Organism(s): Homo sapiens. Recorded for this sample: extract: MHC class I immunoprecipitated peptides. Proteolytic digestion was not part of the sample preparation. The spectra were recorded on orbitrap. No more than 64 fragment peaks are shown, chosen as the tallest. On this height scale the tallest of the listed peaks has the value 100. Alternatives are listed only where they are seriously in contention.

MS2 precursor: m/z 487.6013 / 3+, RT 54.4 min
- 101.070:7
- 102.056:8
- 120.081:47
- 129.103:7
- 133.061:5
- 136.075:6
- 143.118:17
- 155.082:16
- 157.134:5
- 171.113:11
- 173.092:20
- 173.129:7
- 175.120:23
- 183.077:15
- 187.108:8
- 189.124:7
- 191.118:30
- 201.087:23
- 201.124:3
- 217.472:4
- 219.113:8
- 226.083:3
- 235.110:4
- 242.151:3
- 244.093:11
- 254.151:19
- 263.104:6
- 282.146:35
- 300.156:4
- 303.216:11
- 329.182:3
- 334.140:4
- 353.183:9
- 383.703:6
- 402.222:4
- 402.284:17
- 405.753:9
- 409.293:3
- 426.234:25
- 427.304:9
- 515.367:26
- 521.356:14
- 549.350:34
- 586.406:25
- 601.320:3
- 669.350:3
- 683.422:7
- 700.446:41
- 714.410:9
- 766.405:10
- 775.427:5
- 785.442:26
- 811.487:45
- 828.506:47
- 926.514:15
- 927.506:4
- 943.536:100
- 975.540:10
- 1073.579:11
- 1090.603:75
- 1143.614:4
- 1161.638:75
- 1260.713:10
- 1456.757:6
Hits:
#1 EAVAFDQNALVKR (99%)
Molecular formula: C64H105N19O20 | Theoretical neutral mass: 1459.7783 Da | Share of listed intensity explained: 74% | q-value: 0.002 | Neutral mass: 1459.782 Da
Peak identities:
  175.120 y1
  303.216 y2
  402.284 y3
  515.367 y4
  586.406 y5
  700.446 y6
  828.506 y7
  943.536 y8
  1090.603 y9
  1161.638 y10
  1260.713 y11
  201.087 b2
  300.156 b3
  683.422 y6-NH3
  811.487 y7-NH3
  926.514 y8-NH3
  1073.579 y9-NH3
  183.077 b2-H2O
  282.146 b3-H2O
  353.183 b4-H2O
  102.056 a1
  173.092 a2
  143.118 int(AV-CO)
  171.113 int(AV)
  191.118 int(AF-CO)
  219.113 int(AF)
  235.110 int(FD-CO)
  242.151 int(AVA)
  244.093 int(DQ)
  263.104 int(FD)
  334.140 int(AFD)
  101.070 immonium Q
  120.081 immonium F